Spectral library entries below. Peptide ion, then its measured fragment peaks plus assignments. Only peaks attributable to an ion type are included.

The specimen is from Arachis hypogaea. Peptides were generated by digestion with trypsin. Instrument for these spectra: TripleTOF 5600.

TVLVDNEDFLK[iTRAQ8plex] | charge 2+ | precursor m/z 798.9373
(173.130 63.0) <a2>
(201.122 69.1) <b2>
(314.206 49.6) <b3>
(451.314 100.0) <y1>
(564.401 29.1) <y2>
(711.477 24.6) <y3>
(826.494 30.5) <y4>
(1069.576 13.6) <y6>
(1184.610 56.6) <y7>
(1396.755 16.7) <y9>
(1596.876 44.5) <precursor>
Reliability: 99%

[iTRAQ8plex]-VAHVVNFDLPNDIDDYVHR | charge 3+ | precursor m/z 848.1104
(136.077 49.5) <imm. Y>
(175.117 100.0) <y1>
(404.273 45.8) <b1>
(475.314 39.3) <b2>
(593.840 57.3) <b8²⁺>
(612.381 34.1) <b3>
(711.436 50.7) <b4>
(810.511 38.3) <b5>
(917.434 42.0) <y7>
(1146.530 58.6) <y9>
(1186.639 86.7) <b8>
(1243.547 91.1) <y10>
Reliability: 99%

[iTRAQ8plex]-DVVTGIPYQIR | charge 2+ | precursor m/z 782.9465
(175.116 4.6) <y1>
(389.176 2.8) <internal PYQ>
(420.236 16.9) <b1>
(519.304 7.8) <b2>
(618.382 2.0) <b3>
(659.355 3.5) <y5-NH3>
(676.386 5.9) <y5>
(776.440 3.9) <b5>
(846.486 3.8) <y7>
(889.510 4.0) <b6>
(947.537 6.9) <y8>
(1046.586 6.0) <y9>
(1145.655 4.1) <y10>
(1260.672 9.1) <b9-NH3>
(1564.895 100.0) <precursor>
Reliability: 99%